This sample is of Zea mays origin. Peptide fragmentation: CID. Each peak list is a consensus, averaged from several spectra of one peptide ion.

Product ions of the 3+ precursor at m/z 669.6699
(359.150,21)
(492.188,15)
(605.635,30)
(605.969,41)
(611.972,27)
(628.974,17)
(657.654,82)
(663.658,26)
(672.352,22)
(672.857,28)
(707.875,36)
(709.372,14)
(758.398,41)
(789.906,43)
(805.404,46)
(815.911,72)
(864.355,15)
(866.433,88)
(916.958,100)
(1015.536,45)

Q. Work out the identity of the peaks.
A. {"805.404": "y7", "1015.536": "y9", "672.352": "y12++", "707.875": "y13++", "758.398": "y14++", "916.958": "y17++", "492.188": "b5", "864.355": "b9", "359.150": "b4-H2O", "663.658": "precursor-H2O+++", "672.857": "y12++ 13C"}

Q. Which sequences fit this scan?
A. SSTTDTAAEKPLPSMITEK
Confidence: 99%

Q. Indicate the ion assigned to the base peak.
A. m/z 916.958 is y17++: the last 17 residues (TTDTAAEKPLPSMITEK), charge 2+.

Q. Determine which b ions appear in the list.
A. b5 and b9.

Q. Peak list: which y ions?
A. y7, y9, y12, y13, y14 and y17.

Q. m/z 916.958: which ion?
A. m/z 916.958 is due to y17++, that is, the last 17 residues (TTDTAAEKPLPSMITEK), charge 2+.